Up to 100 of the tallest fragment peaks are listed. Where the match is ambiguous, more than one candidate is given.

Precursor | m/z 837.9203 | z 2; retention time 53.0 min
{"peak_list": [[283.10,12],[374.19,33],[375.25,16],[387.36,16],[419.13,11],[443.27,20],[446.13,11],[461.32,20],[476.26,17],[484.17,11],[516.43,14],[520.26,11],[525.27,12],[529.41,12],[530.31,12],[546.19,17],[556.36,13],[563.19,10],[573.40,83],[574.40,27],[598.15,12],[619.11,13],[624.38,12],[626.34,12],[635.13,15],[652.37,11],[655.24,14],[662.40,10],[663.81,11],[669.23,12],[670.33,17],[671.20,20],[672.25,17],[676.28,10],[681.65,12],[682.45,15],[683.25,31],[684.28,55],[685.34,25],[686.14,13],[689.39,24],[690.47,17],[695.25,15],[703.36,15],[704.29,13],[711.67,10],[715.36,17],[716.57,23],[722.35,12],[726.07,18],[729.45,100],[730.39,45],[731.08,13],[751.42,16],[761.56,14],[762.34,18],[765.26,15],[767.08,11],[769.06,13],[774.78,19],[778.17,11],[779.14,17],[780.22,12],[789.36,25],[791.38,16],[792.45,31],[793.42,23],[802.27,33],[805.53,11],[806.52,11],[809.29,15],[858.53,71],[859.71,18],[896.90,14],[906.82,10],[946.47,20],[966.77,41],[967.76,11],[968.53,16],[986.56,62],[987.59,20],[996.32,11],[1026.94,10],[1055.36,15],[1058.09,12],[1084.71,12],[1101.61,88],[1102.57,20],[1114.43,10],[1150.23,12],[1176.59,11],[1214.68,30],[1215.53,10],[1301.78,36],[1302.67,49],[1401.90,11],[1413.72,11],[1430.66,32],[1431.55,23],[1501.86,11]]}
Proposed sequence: PFESIDQEGVGELVR
Conf.: near certain, 99%
PTMs: none; Molecular formula: C73H115N19O26; Calculated mass: 1673.8261 Da; Precursor error: -0.0 ppm
Assignments: 374.19 b3, 387.36 y3, 443.27 b4-H2O, 461.32 b4, 516.43 y4, 556.36 b5-H2O or y5-NH3, 573.40 y5, 689.39 b6, 729.45 y7, 730.39 y7+i, 858.53 y8, 859.71 y8+i, 946.47 b8, 968.53 y9-H2O, 986.56 y9, 987.59 y9+i, 1101.61 y10, 1214.68 y11, 1215.53 y11+i, 1301.78 y12, 1413.72 y13-NH3, 1430.66 y13, 1431.55 y13+i

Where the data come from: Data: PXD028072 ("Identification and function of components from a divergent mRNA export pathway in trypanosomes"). The sample was sourced from Trypanosoma cruzi Dm28c. Sample conditions: strain: Dm28c; genotype: wild type. Proteins were digested with trypsin. The peptides were measured on LTQ Orbitrap XL ETD. The fragment scans are low resolution (about ±0.5 m/z).